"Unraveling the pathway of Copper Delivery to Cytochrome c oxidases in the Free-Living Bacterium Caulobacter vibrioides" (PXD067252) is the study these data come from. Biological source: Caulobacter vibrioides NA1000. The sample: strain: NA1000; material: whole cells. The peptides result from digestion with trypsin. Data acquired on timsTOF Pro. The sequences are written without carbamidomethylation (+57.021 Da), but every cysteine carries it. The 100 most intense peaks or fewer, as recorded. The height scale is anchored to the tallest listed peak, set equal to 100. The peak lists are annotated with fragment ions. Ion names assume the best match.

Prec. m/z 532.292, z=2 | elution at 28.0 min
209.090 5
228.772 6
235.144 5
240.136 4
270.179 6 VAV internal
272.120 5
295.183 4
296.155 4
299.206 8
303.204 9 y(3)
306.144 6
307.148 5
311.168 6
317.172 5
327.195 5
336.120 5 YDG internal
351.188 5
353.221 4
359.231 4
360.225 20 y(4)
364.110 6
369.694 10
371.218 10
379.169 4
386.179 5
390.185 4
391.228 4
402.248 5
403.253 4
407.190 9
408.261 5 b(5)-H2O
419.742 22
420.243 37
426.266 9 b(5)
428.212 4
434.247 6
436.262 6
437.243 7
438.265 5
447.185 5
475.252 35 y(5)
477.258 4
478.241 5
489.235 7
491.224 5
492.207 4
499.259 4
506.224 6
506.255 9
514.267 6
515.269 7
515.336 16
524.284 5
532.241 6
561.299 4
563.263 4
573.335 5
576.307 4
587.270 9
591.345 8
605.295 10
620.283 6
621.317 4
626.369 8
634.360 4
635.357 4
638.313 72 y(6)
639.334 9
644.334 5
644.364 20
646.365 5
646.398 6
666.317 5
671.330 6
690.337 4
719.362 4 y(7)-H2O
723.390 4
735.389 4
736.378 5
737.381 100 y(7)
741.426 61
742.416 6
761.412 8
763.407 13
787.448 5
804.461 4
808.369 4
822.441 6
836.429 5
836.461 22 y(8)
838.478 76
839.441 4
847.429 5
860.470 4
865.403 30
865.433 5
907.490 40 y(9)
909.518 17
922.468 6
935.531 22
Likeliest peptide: GVAVVYDGVGK [near certain]
Modified residues: none
Molecular formula: C48H78N12O15
Calculated mass: 1062.5710 Da
Explained intensity: 31%
Bond coverage: 7 of 10
Protein match: Quinone oxidoreductase (qor, A0A0H3CEK4)
Location: 206-216
Apparently also in the isolation window: EPPPELLNR/2 at m/z 532.79, with y(3) 402.248, y(6) 741.426, y(7) 838.478, y(8) 935.531